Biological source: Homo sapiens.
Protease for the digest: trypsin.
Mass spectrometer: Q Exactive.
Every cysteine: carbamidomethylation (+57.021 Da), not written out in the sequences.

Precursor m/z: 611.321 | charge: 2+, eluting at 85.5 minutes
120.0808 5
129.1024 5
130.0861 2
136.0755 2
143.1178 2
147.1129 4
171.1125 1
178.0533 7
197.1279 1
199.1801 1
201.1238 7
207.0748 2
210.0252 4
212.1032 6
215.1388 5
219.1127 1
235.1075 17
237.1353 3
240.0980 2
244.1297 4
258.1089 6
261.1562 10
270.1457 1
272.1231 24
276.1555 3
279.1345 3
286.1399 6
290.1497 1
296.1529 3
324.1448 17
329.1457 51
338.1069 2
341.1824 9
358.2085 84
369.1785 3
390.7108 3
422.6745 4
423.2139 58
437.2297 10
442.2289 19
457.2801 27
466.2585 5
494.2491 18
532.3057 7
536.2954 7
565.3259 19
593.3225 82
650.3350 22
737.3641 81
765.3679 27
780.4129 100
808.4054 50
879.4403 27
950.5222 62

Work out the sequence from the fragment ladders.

The 2+ precursor ion, m/z 611.321, has neutral mass 1220.627 Da.

y fragments, read from the C-terminus, starting with one water and one proton (19.018):
y1 147.1129: +128.0951 = K
y2 261.1562: +114.0433 = N
y3 358.2085: +97.0523 = P
y4 457.2801: +99.0716 = V
y6 780.4129: +323.1328 = a gap (could be H + W, in either order)
y8 950.5222: +170.1093 = a gap (could be A + V, or G + L/I, in either order)
What remains between the final y ion and the whole peptide (MH+)? 271.11 = a gap (could be D + R, in either order)

b-ion ladder, read starting at the N-terminus, from a single proton (1.007):
b2 272.1231: +271.1158 = a gap (could be D + R, in either order)
b3 329.1457: +57.0226 = G
b4 442.2289: +113.0832 = L/I
b6 765.3679: +323.1390 = a gap (could be H + W, in either order)

Result: [271.1158]GL[323.1390]VPNK, incomplete where a mass is shown. L is written for L/I.

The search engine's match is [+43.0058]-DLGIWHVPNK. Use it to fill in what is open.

271.1158: [+43.0058]-DL, 271.117 by calculation
323.1390: WH, 323.138 by calculation
Peptide mass: 1220.630 Da (calculated).

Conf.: 85%
Annotated peaks:
y1-H2O 129.1024
y1-NH3 130.0861
int(LG-CO) 143.1178
y1 147.1129
int(LG) 171.1125
int(VP) 197.1279
int(PN) 212.1032
int(HV) 237.1353
a2 244.1297
y2 261.1562
b2 272.1231
int(WH-CO) 296.1529
int(WH) 324.1448
b3 329.1457
y3-NH3 341.1824
y3 358.2085
y6++ 390.7108
int(WHV) 423.2139
int(IWH) 437.2297
b4 442.2289
y4 457.2801
int(GIWH) 494.2491
y9++ 532.3057
int(IWHV) 536.2954
b6 765.3679
y6 780.4129
y8 950.5222